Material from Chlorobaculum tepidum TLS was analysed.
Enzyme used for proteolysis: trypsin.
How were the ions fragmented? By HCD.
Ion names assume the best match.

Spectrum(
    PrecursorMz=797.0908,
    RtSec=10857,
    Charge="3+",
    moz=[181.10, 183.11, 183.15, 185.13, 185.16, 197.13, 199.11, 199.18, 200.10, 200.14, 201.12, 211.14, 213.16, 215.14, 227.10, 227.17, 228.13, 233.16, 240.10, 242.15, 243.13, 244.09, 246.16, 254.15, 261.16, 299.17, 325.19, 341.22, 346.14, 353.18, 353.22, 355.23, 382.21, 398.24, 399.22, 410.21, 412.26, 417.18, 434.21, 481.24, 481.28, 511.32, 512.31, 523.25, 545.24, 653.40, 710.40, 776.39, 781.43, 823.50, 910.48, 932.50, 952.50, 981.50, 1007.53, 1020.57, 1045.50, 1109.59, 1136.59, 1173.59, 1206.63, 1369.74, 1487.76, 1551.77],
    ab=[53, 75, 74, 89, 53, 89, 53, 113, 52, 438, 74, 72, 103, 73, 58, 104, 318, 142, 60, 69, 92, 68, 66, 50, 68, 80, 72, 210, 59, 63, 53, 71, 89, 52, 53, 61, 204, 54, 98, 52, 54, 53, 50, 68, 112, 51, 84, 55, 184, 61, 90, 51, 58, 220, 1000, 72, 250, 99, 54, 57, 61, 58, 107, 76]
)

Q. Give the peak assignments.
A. y5 = 710.40; y6 +A = 781.43; y7 +E = 910.48; y8 +P = 1007.53; y10 +AQ = 1206.63; y13 +PTM[Oxidation] = 1551.77; y13++ = 776.39; b2 +NI = 228.13; b3 +L = 341.22; b4 +A = 412.26; b5 +V = 511.32; y13-CH4SO = 1487.76; a2 = 200.14; PT-H2O internal = 181.10; LA internal = 185.13; VL-CO internal = 185.16; VP internal = 197.13; PT internal = 199.11; IL-CO internal = 199.18; AQ internal = 200.10; VL internal = 213.16; PE internal = 227.10; IL internal = 227.17; FI-CO internal = 233.16; IQ internal = 242.15; FI internal = 261.16; PTM[Oxidation] internal = 346.14; AVLD internal = 399.22; PTM[Oxidation]A internal = 417.18; PTM[Oxidation]AQ internal = 545.24

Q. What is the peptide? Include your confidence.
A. NILAVLDVPTM[Oxidation]AQPEAFIQFR
Chance of being right: 99%
Other possibilities: none close

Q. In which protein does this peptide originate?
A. NADPH-dependent FMN reductase-like domain-containing protein (CT1462, Q8KCF9), residues 129 to 149.